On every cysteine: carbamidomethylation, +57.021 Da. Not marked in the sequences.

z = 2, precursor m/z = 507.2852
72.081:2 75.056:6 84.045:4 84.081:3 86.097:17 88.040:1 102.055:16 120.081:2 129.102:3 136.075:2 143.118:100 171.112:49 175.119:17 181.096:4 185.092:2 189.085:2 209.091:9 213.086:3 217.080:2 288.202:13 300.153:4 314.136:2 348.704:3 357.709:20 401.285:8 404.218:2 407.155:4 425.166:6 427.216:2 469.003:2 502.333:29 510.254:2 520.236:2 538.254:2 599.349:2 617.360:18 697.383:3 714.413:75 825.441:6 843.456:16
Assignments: immonium E-H2O = 84.045; immonium L/I = 86.097; immonium D = 88.040; immonium E = 102.055; a2 = 143.118; b2 = 171.112; y1 = 175.119; int. PD-CO = 185.092; int. DT-CO = 189.085; int. PD = 213.086; int. DT = 217.080; y2 = 288.202; b3 = 300.153; int. PDT = 314.136; y6-H2O++ = 348.704; y6++ = 357.709; y3 = 401.285; int. PDTL = 427.216; y4 = 502.333; y5-H2O = 599.349; y5 = 617.360; y6-NH3 = 697.383; y6 = 714.413; y7-H2O = 825.441; y7 = 843.456
Sequence: GIEPDTLLR [near certain, 99%]
Modified residues: none
Elemental formula: C44H76N12O15
Calculated mass: 1012.5553 Da
Explained intensity: 89%
Bond coverage: 7 of 8
Order not fixed by the main ion series: G1-I2

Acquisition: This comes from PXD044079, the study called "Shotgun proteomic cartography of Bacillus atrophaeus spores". Organism of origin: Bacillus atrophaeus ATCC 9372. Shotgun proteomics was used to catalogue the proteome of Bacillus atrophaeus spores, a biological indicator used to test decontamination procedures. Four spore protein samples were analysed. Recorded for this sample: strain: ATCC 9372; material: spores; extract: SDS-PAGE single band, trypsin digest. Cleavage enzyme: trypsin. MS used: Q Exactive HF.